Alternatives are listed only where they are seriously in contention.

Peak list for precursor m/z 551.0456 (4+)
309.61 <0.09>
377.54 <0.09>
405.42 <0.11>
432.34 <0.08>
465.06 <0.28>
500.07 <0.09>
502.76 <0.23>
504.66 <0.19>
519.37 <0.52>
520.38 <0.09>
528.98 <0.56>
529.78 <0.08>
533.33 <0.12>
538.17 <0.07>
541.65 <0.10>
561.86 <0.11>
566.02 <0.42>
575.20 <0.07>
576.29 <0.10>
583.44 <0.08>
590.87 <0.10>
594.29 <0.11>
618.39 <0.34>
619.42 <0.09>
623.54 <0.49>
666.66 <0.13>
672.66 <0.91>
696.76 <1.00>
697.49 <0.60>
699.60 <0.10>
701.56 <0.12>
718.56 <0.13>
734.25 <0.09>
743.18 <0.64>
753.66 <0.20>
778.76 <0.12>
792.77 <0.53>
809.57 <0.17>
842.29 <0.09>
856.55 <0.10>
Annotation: 432.34 y3 +EQR, 519.37 y4 +S, 618.39 y5 +V, 566.02 y10^2, 623.54 y11^2 +D, 753.66 y13^2 +IF, 672.66 y18^3, 701.56 y19^3 +S, 583.44 b6, 809.57 b8 +LI, 743.18 b14^2, 792.77 b15^2 +V, 842.29 b16^2 +V, 696.76 y12^2 or b7, 520.38 y4 M+1, 619.42 y5 M+1
Top candidate: VSPELGLIFDPMKGVVSEQR (confident, 99%)
PTMs: none; Molecular formula: C98H161N25O30S; Backbone bonds with an ion: 11 of 19; Observed mass: 2200.153 Da; Order not fixed by the main ion series: P3-G6, P11-G14, E18-R20

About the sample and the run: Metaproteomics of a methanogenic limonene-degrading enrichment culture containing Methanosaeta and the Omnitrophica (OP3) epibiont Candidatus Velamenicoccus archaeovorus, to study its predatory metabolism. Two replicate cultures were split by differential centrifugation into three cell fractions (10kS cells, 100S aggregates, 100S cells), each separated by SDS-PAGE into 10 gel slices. The protease here was trypsin. MS2 spectra: CID, acquired on LTQ Orbitrap Velos. Fragments were measured at unit resolution, so match them within 0.5 m/z.